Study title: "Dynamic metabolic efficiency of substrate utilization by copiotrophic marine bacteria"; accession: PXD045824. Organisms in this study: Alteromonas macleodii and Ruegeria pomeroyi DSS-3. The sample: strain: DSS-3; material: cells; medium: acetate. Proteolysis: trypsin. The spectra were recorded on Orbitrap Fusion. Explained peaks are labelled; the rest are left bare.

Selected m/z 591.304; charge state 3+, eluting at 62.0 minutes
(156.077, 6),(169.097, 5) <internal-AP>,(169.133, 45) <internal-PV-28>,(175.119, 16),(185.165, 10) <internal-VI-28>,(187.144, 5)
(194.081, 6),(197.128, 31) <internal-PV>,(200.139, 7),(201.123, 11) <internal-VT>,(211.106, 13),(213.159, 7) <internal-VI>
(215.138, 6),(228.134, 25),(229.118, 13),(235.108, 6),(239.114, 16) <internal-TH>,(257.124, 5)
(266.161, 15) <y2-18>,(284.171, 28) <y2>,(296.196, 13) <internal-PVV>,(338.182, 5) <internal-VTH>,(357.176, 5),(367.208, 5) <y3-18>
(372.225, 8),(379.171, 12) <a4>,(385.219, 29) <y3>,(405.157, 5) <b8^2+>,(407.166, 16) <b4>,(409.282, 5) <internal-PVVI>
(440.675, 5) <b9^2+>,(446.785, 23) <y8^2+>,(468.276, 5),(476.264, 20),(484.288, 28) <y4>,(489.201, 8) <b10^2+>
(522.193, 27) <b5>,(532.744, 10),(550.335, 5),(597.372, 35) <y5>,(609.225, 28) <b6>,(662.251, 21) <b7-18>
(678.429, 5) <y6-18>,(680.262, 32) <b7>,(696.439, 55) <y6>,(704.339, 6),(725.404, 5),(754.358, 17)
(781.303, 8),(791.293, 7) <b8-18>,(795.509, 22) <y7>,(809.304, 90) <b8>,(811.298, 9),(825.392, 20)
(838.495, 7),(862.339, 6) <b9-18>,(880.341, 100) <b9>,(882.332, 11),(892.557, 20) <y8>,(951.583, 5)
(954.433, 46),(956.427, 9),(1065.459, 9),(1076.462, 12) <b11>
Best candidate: [Gln->pyro-Glu]-QTGHDSAEAPVVIVTHK, confident, 99%
Modified residues: cyclisation to pyroglutamate on the N-terminus
Chemical formula: C77H122N22O26
Calculated monoisotopic mass: 1770.8901 Da
Intensity explained: 72%
Neutral mass: 1770.890 Da
Probable co-eluting peptide: VQEAYDAMVR/2 at m/z 591.28, with 175.119 = y1 | 228.134 = b2 | 357.176 = b3 | 476.264 = y4 | 754.358 = y6 | 825.392 = y7 | 954.433 = y8